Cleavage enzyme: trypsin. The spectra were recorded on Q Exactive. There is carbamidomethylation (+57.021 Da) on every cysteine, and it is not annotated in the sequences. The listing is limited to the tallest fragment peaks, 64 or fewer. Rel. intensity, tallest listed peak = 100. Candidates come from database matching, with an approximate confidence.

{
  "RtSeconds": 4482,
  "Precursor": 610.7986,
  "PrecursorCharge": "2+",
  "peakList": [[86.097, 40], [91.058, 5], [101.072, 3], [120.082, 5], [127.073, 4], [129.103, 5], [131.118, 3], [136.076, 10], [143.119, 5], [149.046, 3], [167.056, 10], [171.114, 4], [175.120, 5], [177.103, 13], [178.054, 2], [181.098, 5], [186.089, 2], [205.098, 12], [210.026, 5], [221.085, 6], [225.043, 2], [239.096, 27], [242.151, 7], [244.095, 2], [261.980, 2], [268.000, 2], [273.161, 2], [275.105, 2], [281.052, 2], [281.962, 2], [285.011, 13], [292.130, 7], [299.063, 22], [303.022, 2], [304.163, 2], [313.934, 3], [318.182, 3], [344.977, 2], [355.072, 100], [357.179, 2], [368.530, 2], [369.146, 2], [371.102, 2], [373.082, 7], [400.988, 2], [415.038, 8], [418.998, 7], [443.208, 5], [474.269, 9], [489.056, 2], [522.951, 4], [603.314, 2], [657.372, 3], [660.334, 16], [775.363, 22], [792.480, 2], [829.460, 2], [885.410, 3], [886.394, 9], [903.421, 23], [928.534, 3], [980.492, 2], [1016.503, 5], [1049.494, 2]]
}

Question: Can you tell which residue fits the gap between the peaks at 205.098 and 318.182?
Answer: Peak-to-peak difference 113.084; matches leucine or isoleucine (L/I), residue mass 113.084.

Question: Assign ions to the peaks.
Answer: 175.120 [y(1) +R]; 304.163 [y(2) +E]; 474.269 [y(4) +GL]; 603.314 [y(5) +E]; 660.334 [y(6) +G]; 775.363 [y(7) +D]; 903.421 [y(8) +Q]; 1016.503 [y(9) +I]; 205.098 [b(2) +GF]; 318.182 [b(3) +I]; 885.410 [y(8)-H2O]; 886.394 [y(8)-NH3]; 443.208 [y(8)-H2O^2]; 177.103 [a(2)]; 244.095 [internal-GEG]; 357.179 [internal-IQD]; 86.097 [L/I immonium]; 101.072 [Q immonium]; 120.082 [F immonium]

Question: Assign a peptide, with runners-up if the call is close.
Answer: GFIQDGEGLER [0.99]